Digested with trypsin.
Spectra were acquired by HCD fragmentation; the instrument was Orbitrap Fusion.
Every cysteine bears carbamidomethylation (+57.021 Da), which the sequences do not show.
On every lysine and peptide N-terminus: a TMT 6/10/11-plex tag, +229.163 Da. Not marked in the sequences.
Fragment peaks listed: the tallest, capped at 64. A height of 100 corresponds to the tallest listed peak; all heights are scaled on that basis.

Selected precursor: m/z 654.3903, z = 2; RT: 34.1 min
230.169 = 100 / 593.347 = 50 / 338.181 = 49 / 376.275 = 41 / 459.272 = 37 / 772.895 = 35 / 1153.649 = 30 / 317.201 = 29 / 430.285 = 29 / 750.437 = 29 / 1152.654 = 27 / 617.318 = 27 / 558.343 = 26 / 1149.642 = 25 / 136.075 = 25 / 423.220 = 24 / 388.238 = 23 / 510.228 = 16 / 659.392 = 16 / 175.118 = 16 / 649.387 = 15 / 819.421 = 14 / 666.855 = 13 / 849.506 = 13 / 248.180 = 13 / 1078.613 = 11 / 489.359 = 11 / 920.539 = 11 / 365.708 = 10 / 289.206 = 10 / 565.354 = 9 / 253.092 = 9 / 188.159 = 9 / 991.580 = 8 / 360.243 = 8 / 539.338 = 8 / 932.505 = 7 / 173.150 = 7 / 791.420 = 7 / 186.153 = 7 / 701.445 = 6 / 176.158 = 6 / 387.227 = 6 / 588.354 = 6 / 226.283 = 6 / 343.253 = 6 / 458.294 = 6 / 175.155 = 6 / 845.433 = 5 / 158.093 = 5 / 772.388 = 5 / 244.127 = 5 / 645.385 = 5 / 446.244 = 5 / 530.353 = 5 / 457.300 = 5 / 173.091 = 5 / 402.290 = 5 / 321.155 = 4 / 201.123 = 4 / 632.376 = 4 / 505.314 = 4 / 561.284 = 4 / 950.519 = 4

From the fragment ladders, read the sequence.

Precursor: m/z 654.3903; charge: 2+; neutral mass: 1306.766 Da.

With water plus a proton (19.018) as the starting point, the y ladder from the C-terminus reads:
y1 376.275: +357.257 = K(+229.16)
y2 489.359: +113.084 = L/I
y3 649.387: +160.028 = C(+57.02)
y4 750.437: +101.050 = T
y5 849.506: +99.069 = V
y6 920.539: +71.033 = A
y7 991.580: +71.041 = A
MH+ exceeds the last y ion by 316.19, corresponding to S with the terminal +229.16

With a proton (1.007) as the starting point, the b ladder from the N-terminus reads:
b1 317.201: +316.194 = S with the terminal +229.16
b2 388.238: +71.037 = A
b3 459.272: +71.034 = A
b4 558.343: +99.071 = V
b5 659.392: +101.049 = T
b6 819.421: +160.029 = C(+57.02)
b7 932.505: +113.084 = L/I
Remaining mass between the last b ion and MH+ - H2O: 357.26 = K(+229.16)

Spectrum assigned to SAAVTCLK (calc. 1306.768 Da). Telling L from I takes more than these masses.

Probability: 0.99
Fragment annotation: 376.275 = y1, 489.359 = y2, 649.387 = y3, 750.437 = y4, 849.506 = y5, 920.539 = y6, 991.580 = y7, 317.201 = b1, 388.238 = b2, 459.272 = b3, 558.343 = b4, 659.392 = b5, 819.421 = b6, 932.505 = b7, 289.206 = a1, 360.243 = a2, 530.353 = a4, 645.385 = precursor-H2O^2+, 230.169 = cleaved tag